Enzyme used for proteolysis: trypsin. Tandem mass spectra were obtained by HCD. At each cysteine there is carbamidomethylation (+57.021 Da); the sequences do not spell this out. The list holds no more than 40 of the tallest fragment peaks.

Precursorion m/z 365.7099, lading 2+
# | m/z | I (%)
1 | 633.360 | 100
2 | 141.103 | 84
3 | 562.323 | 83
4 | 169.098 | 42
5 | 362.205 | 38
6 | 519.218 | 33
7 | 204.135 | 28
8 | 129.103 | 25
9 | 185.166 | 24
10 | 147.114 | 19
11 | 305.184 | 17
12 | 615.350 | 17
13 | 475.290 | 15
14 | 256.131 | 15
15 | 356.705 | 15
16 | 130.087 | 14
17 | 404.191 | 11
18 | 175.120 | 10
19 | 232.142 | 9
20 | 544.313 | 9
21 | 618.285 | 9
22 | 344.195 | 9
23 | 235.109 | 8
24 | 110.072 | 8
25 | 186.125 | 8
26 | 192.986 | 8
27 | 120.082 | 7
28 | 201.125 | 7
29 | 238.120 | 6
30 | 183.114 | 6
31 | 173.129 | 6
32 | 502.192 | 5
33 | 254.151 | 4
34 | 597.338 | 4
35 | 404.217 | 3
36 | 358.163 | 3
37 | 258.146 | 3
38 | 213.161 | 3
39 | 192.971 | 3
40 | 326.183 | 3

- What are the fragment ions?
  147.114: y1
204.135: y2
305.184: y3
362.205: y4
475.290: y5
562.323: y6
633.360: y7
169.098: b2
256.131: b3
129.103: y1-H2O
130.087: y1-NH3
186.125: y2-H2O
344.195: y4-H2O
544.313: y6-H2O
615.350: y7-H2O
238.120: b3-H2O
141.103: a2
356.705: parent-H2O(2+)
173.129: internal SL-CO
183.114: internal SL-H2O
201.125: internal SL
258.146: internal SLG

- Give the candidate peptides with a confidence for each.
    PASLGTGK (prob. 0.99)

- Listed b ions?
  b2 and b3.

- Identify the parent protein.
  Specifically androgen-regulated gene protein (SARG, Q9BW04), residues 530 to 537.

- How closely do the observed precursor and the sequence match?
  Using the theoretical m/z of 365.7083, one obtains an error of +4.3 ppm.